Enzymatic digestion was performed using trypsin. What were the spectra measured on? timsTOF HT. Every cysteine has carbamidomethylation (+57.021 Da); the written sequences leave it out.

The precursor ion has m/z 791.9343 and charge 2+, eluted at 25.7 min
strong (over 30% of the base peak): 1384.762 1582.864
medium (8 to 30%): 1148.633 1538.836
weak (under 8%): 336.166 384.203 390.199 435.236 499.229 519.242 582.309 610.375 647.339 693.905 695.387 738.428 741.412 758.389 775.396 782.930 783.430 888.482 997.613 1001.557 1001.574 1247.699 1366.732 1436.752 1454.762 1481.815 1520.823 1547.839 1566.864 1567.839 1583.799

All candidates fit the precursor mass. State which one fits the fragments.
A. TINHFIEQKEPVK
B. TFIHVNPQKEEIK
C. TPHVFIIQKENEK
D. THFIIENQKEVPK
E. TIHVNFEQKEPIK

C, which is TPHVFIIQKENEK. Matched fragment ions of the b and y series: 3 for A, 3 for B, 16 for C, 3 for D and 3 for E.

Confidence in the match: 99%
Explained peaks: 1582.864: precursor; 1384.762: y11; 1148.633: y9; 1481.815: y12; 783.430: precursor-NH3(2+); 435.236: b4; 782.930: precursor-H2O(2+); 888.482: y7; 741.412: y12(2+); 1247.699: y10; 647.339: y5; 1436.752: b12; 1001.557: y8; 336.166: b3; 775.396: y6; 582.309: b5; 695.387: b6; 519.242: y4; 390.199: y3; 384.203: int(HVF)